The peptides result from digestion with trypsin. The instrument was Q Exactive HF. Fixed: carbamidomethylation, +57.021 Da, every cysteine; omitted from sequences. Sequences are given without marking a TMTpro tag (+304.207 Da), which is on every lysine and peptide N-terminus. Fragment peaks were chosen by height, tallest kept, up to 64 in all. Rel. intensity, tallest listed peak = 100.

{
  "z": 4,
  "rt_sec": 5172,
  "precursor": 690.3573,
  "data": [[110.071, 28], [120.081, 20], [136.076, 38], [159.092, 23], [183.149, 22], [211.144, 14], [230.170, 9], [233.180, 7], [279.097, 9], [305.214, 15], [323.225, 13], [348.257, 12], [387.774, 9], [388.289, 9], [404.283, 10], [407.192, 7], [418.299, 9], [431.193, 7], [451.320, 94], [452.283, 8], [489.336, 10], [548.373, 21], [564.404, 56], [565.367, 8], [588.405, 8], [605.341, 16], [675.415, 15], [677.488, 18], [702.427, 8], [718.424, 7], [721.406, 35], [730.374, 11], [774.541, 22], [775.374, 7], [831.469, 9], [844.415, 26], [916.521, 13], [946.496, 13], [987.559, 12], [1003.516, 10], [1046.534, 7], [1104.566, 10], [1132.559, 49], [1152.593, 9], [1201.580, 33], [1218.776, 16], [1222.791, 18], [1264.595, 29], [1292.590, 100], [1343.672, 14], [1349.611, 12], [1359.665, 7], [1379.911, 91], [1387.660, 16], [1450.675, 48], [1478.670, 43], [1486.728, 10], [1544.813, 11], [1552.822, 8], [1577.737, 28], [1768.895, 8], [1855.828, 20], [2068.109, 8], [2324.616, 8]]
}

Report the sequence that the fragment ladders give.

The precursor ion (m/z 690.3573, charge 4+) has a neutral mass of 2757.400 Da.

Series: y; read from: C-terminus; start: water plus a proton (19.018):
y1 451.320: +432.302 = K(+304.21)
y2 564.404: +113.084 = L/I
y3 677.488: +113.084 = L/I
y4 774.541: +97.053 = P
Step from the last y ion to MH+: 1983.87 = a gap (residues unknown)

The b ions, taken from the N-terminus, build up from a proton (1.007):
b1 418.299: +417.292 = L/I with the terminal +304.21
b2 565.367: +147.068 = F
b3 702.427: +137.060 = H
b4 831.469: +129.042 = E
b5 946.496: +115.027 = D
b6 1003.516: +57.020 = G
b7 1132.559: +129.043 = E
b8 1292.590: +160.031 = C(+57.02)
b9 1478.670: +186.080 = W
b10 1577.737: +99.067 = V
b12 1855.828: +278.091 = tentatively D + Y, or F + M, or M + M(+15.99), order unknown

From b 1855.828, y 774.541 and the neutral mass: 129.05 = E

So far the sequence reads LFHEDGECWV[278.091]EPLLK, with masses in place of the unread parts. I and L are not distinguished.

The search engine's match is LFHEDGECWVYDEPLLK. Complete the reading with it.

278.091 = YD (calculated 278.090)
Calculated mass 2757.397 Da; observed 2757.400 Da.

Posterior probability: 99%
Matched peaks: y1 = 451.32; y2 = 564.40; y3 = 677.49; y4 = 774.54; y4 2+ = 387.77; b1 = 418.30; b2 = 565.37; b3 = 702.43; b4 = 831.47; b5 = 946.50; b6 = 1003.52; b7 = 1132.56; b8 = 1292.59; b9 = 1478.67; b10 = 1577.74; b12 = 1855.83; a7 = 1104.57; a8 = 1264.60; a9 = 1450.68; int PL-CO = 183.15; int PL = 211.14; int YD = 279.10; Imm-H = 110.07; Imm-F = 120.08; Imm-Y = 136.08; Imm-W = 159.09; cleaved tag = 305.21